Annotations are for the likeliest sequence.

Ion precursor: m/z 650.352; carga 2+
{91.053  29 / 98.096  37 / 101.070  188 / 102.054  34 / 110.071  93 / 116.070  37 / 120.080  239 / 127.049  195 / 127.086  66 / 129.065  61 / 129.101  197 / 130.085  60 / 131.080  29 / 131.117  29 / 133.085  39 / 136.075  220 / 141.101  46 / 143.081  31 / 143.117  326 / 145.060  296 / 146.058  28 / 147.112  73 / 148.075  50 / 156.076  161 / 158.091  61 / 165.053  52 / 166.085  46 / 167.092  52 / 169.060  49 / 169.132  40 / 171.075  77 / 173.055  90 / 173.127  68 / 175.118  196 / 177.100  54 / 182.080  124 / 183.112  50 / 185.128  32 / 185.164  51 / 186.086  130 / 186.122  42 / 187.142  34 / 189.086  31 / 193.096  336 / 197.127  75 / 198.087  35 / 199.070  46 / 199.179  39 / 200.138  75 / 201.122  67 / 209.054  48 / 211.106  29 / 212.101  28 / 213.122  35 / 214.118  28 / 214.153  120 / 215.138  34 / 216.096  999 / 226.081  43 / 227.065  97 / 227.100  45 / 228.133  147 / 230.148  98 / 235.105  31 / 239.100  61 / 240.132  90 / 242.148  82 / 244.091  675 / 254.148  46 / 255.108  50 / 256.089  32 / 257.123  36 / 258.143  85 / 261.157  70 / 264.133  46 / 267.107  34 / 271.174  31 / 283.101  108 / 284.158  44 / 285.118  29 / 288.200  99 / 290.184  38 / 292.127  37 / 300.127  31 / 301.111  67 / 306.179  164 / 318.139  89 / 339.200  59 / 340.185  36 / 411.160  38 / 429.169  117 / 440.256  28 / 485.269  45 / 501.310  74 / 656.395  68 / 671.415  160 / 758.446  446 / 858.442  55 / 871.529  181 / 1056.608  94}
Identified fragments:
y1	175.12
y2	288.20
y4	501.31
y6	671.42
y7	758.45
y8	871.53
y10	1056.61
b1	173.06
b2	244.09
b3	301.11
b4	429.17
y1-NH3	158.09
y2-NH3	271.17
b2-H2O	226.08
b3-H2O	283.10
b4-H2O	411.16
a1	145.06
a2	216.10
int(ISG-H2O)	240.13
int(AGQ)	257.12
int(ISG)	258.14
immonium Q	101.07
Assignment: [+57.0215]-DAGQISGLNVLR [75%]; alternatively D[+57.0215]AGQISGLNVLR [10%]
Precursor neutral mass: 1298.689 Da

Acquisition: Protease: trypsin. The technique used to fragment the peptides was HCD.